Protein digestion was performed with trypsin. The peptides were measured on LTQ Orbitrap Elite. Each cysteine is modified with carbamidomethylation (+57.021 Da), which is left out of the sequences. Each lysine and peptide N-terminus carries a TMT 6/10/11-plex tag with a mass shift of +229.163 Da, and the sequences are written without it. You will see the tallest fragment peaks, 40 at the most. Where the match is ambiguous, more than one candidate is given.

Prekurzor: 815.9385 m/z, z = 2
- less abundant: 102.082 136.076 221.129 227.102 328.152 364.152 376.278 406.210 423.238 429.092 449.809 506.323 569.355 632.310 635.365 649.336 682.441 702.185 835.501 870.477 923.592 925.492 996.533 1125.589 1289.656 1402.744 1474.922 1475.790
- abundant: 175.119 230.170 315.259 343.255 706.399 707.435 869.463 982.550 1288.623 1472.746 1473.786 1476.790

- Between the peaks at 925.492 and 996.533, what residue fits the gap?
  That is a gap of 71.041, so it matches alanine (A) (residue mass 71.037).

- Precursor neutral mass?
  With 1.00728 as the proton mass, (m/z − 1.00728) × 2 = 1629.862 Da.

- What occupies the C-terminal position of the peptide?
  R, that is, arginine.

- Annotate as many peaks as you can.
  y1 +R: 175.119
y3 +TF: 423.238
y5 +PE: 649.336
y7 +YL: 925.492
y8 +A: 996.533
y10 +YE: 1288.623
b1 +L: 343.255
b2 +Y: 506.323
b3 +E: 635.365
b4 +A: 706.399
b5 +Y: 869.463
b6 +L: 982.550
y3-NH3: 406.210
y5-NH3: 632.310
a1: 315.259
int(PE): 227.102
int(PET): 328.152
int(YEA): 364.152
Imm-Y: 136.076
cleaved tag: 230.170

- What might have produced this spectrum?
  LYEAYLPETFR
Match probability: 99%

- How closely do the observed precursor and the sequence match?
  The mass error is +1.2 ppm, as the calculated m/z is 815.9376.